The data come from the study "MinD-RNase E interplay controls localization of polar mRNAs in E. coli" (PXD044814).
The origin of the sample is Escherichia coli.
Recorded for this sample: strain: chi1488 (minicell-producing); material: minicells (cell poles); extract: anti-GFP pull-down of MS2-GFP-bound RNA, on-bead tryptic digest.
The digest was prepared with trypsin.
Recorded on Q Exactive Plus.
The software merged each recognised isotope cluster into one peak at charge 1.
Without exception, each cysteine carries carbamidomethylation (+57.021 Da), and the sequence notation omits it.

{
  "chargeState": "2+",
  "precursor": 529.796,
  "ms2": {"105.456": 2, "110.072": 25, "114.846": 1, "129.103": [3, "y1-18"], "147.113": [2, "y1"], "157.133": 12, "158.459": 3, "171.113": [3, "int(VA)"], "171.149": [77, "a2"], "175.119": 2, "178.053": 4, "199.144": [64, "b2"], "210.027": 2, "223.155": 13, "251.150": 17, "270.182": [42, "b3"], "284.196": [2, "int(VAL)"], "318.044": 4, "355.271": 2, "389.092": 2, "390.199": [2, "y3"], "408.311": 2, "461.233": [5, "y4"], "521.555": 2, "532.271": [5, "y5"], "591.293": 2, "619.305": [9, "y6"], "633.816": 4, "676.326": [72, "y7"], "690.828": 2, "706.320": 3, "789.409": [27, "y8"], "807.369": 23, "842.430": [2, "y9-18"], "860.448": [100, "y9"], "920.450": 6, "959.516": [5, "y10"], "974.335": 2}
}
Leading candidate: VVALGSAAQDK (very high)
Chemical formula: C45H79N13O16
Calculated monoisotopic mass: 1057.5768 Da
Explained intensity: 76%
Cleavages seen: 9 of 10
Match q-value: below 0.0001
Source protein: Aldehyde reductase Ahr (ahr, P27250)
Species: Escherichia coli
Observed mass: 1057.577 Da
Order not shown by the fragments: Q9-D10